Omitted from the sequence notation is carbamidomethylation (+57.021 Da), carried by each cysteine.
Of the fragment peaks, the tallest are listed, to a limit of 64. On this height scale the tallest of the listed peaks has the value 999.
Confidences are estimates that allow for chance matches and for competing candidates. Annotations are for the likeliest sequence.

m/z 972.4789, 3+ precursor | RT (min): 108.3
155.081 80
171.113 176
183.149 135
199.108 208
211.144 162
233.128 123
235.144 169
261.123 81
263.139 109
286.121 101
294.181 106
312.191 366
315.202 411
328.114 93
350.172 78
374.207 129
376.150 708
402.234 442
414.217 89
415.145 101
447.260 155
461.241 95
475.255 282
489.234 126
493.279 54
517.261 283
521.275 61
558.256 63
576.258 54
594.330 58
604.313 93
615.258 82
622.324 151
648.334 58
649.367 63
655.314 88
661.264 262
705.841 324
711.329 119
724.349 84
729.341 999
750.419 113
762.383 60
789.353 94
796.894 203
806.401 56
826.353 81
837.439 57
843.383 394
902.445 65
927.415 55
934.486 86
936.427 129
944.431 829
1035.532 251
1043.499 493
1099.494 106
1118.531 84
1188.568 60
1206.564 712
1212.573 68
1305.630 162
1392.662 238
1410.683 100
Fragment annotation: y3 at 315.202, y4 at 402.234, y5 at 517.261, y7 at 729.341, y8 at 843.383, y9 at 944.431, y10 at 1043.499, y11 at 1206.564, y12 at 1305.630, y13 at 1392.662, b2 at 199.108, b3 at 312.191, b4 at 475.255, b5 at 622.324, b6 at 750.419, b9 at 1035.532, b11²⁺ at 648.334, b12 at 1410.683, b12²⁺ at 705.841, b13²⁺ at 762.383, y6-NH3 at 615.258, y7-H2O at 711.329, y8-NH3 at 826.353, y22-NH3²⁺ at 1212.573, b3-H2O at 294.181, b5-H2O at 604.313, b14-H2O²⁺ at 796.894, a2 at 171.113, a4 at 447.260, a5 at 594.330, int(PG) at 155.081, int(PL-CO) at 183.149, int(PL) at 211.144, int(PY-CO) at 233.128, int(VY-CO) at 235.144, int(PY) at 261.123, int(VY) at 263.139, int(PGM) at 286.121, int(PDD) at 328.114, int(SVY) at 350.172, int(PLY) at 374.207, int(PYD) at 376.150, int(KPGM) at 414.217, int(PDDS) at 415.145, int(PYDI) at 489.234, int(PLYF) at 521.275, int(PLYFK) at 649.367, int(PGMPYD) at 661.264
Sequence: TPLYFKPGMPYDISVYVTNPDDSPAK (99%)
Molecular formula: C135H199N29O41S
Monoisotopic mass: 2914.4099 Da
Precursor mass error: +1.7 ppm
Intensity explained: 90%
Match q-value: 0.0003
Observed mass: 2914.415 Da

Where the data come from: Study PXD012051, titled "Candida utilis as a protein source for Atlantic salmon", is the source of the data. Species: Salmo salar. Sample details: material: blood plasma. The proteins underwent trypsin digestion. Spectra from Q Exactive.